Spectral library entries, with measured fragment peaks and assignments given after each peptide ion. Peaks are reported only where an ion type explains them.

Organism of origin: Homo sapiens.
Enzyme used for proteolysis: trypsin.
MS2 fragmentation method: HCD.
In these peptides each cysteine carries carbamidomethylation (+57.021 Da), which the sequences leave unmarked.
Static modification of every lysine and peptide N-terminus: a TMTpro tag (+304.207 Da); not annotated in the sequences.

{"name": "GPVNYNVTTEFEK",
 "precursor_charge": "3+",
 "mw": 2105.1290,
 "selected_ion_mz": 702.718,
 "peaks": [[120.08, 9.4, "imm F"], [136.08, 79.3, "imm Y"], [175.11, 2.2, "int(TT-CO)"], [185.09, 10.8, "int(TT-H2O)"], [186.12, 3.8, "int(VN-CO)"], [201.12, 2.3, "int(VT)"], [203.10, 5.7, "int(TT)"], [214.12, 2.8, "int(VN)"], [231.10, 5.3, "int(TE)"], [249.12, 3.5, "int(EF-CO)"], [250.12, 6.2, "int(NY-CO)"], [277.12, 2.6, "int(EF)"], [278.11, 16.7, "int(NY)"], [305.22, 5.3, "cleaved tag"], [362.24, 24.5, "b1"], [392.16, 4.1, "int(NYN)"], [451.32, 36.6, "y1"], [530.36, 11.6, "a3"], [558.36, 43.1, "b3"], [562.36, 4.8, "y2-H2O"], [580.36, 31.3, "y2"], [644.41, 4.1, "a4"], [672.40, 100.0, "b4"], [727.43, 34.0, "y3"], [807.47, 5.9, "a5"], [835.46, 25.0, "b5"], [838.46, 4.4, "y4-H2O"], [856.47, 12.3, "y4"], [921.51, 3.9, "a6"], [932.48, 3.9, "b6-NH3"], [949.51, 34.0, "b6"], [957.52, 11.4, "y5"], [1020.58, 2.6, "a7"], [1040.56, 1.8, "y6-H2O"], [1048.57, 7.3, "b7"], [1058.57, 10.0, "y6"]]}
Probability: 99%